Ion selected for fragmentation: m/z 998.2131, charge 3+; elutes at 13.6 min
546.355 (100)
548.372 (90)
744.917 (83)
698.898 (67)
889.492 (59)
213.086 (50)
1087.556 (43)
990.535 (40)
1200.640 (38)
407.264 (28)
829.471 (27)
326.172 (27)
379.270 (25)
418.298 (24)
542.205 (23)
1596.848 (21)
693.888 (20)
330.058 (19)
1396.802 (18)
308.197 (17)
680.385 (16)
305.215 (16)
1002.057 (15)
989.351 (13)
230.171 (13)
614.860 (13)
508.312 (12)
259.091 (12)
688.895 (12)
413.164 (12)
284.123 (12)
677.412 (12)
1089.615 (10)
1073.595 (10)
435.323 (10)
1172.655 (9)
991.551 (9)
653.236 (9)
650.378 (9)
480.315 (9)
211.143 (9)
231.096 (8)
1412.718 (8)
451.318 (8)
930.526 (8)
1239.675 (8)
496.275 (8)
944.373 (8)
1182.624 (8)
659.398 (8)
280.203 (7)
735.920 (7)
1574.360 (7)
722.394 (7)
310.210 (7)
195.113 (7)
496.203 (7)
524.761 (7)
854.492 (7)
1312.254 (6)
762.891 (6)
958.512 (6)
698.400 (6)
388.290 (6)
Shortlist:
- [TMTpro]-LQPGEEELPDIAPPLVTPDEPK[TMTpro] (confidence 0.99)
Modified residues: a TMTpro tag on the N-terminus and a TMTpro tag on K22
Elemental formula: C123[13C]14H220N26[15N]4O43
Theoretical neutral mass: 2991.6302 Da
Explained intensity: 68%
Bond coverage: 15 of 21
Protein match: Ubiquitin carboxyl-terminal hydrolase 5 (USP5, P45974)
Protein positions: 607-628
Measured neutral mass: 2991.617 Da
Cleavage: one end was not made by the enzyme
Order not shown by the fragments: P3-E5, P9-D10, I11-A12, P14-L15, P18-D19
Fragment ions: internal PP at 195.113, internal LP at 211.143, internal PD at 213.086, internal EE-CO at 231.096, internal EE at 259.091, internal PGE at 284.123, tag ion at 305.215, internal PPL at 308.197, internal PLV at 310.210, internal LPD at 326.172, internal PPLV at 407.264, internal PGEE at 413.164, b1 at 418.298, y1 at 451.318, internal PPLVT at 508.312, internal PGEEE at 542.205, b2 at 546.355, y2 at 548.372, y9++ at 650.378, y3-H2O at 659.398, y3 at 677.412, y10++ at 698.898, b5 at 829.471, y5 at 889.492, b6 at 958.512, y6 at 990.535, b7 at 1087.556, y7 at 1089.615, b8-H2O at 1182.624, b8 at 1200.640, y10 at 1396.802, b10 at 1412.718, b12 at 1596.848

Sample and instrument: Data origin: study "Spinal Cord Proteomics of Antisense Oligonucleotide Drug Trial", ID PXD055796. Species: Homo sapiens. Recorded for this sample: run type: fraction series; material: spinal cord tissue; extract: high-pH reversed-phase peptide fraction; fraction: 62. The digesting enzyme was trypsin. Instrument: Orbitrap Astral; fragmentation: HCD.